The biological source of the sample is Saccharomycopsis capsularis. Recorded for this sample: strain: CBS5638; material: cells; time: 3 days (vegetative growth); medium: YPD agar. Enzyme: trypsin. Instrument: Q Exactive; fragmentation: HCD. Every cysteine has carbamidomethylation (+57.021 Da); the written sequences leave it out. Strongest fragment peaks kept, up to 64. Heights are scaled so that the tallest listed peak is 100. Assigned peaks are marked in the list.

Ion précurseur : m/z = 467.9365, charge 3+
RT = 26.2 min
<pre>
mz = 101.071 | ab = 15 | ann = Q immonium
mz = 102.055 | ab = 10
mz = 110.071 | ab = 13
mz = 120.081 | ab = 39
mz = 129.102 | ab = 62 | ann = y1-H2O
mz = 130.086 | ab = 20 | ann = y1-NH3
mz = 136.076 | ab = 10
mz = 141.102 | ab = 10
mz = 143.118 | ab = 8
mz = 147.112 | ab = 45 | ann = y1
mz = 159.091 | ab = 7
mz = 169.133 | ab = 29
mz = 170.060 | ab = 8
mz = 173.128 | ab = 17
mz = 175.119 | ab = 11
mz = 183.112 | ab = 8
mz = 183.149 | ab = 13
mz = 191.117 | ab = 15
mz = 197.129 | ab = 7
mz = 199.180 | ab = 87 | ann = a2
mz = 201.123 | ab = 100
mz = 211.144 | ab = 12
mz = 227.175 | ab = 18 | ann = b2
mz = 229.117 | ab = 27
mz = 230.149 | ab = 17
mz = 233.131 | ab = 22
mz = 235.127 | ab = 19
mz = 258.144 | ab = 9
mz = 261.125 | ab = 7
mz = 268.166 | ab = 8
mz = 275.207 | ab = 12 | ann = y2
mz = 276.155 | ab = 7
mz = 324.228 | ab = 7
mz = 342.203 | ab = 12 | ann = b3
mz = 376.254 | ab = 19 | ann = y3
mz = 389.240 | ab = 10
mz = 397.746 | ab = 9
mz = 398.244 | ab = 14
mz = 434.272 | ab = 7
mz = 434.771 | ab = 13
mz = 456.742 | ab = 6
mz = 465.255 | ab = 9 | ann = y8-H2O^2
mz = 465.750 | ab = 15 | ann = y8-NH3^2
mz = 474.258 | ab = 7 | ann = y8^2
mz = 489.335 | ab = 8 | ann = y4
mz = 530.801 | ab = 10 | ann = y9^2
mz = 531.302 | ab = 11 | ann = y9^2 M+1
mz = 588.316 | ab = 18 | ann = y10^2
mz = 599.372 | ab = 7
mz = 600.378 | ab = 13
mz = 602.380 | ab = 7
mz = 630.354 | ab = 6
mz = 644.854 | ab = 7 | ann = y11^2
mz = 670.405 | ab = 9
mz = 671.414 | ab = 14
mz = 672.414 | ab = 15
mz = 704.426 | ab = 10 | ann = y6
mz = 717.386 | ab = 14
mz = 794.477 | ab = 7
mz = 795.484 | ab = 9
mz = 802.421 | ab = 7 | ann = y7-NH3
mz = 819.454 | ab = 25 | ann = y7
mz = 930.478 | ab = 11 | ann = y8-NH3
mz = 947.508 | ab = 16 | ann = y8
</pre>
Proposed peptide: IIDLQDNTITKK, probability 0.99
Modifications: none
Calculated mass: 1400.7875 Da
Precursor mass error: +0.1 ppm
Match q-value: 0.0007
Source protein: GTPase-activating protein (DASC09_028610, A0AAV5QLS3)
Position in protein: 235-246